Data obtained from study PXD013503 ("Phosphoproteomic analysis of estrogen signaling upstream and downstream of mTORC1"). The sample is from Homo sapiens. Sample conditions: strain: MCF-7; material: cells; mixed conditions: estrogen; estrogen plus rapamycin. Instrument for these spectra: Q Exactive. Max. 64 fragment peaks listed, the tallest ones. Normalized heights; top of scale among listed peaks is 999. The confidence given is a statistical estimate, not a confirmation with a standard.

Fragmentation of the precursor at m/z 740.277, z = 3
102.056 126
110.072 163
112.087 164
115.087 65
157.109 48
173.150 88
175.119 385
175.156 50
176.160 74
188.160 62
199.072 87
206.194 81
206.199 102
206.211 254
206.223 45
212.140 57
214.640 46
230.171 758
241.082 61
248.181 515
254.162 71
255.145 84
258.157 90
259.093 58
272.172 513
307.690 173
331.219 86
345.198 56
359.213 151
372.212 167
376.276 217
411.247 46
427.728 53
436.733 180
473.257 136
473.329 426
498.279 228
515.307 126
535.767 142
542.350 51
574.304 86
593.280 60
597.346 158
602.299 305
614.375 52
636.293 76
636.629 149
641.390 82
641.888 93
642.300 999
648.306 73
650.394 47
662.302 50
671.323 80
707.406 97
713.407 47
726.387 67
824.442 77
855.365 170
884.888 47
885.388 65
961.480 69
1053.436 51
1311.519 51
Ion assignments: {"y1": 175.119, "y2": 272.172, "y3²⁺": 214.640, "y4": 515.307, "y4²⁺": 258.157, "y5": 614.375, "y5²⁺": 307.690, "y6²⁺": 372.212, "y7²⁺": 436.733, "b1": 359.213, "b2": 473.257, "b3": 602.299, "y1-H2O": 157.109, "y2-H2O": 254.162, "y2-NH3": 255.145, "y3-NH3": 411.247, "y4-NH3": 498.279, "y5-NH3": 597.346, "y6-NH3": 726.387, "y7-H2O²⁺": 427.728, "y9-H3PO4²⁺": 535.767, "y10-H3PO4²⁺": 593.280, "b4-H3PO4": 671.323, "a1": 331.219, "a3": 574.304, "E immonium": 102.056, "R-NH3 immonium": 112.087, "whole tag": 230.171}
ID: [TMT6plex]-ENES[Phospho]S[Phospho]DS[Phospho]EEEVSRPR
Match probability: 99%
Competing matches: none in contention
Elemental formula: C75[13C]4H131N23[15N]O44P3 | Calculated mass: 2217.8068 Da | Protein match: Nipped-B-like protein (NIPBL, Q6KC79) | Species: Homo sapiens | Measured neutral mass: 2217.809 Da | Residues whose order the peaks leave open: S4-E8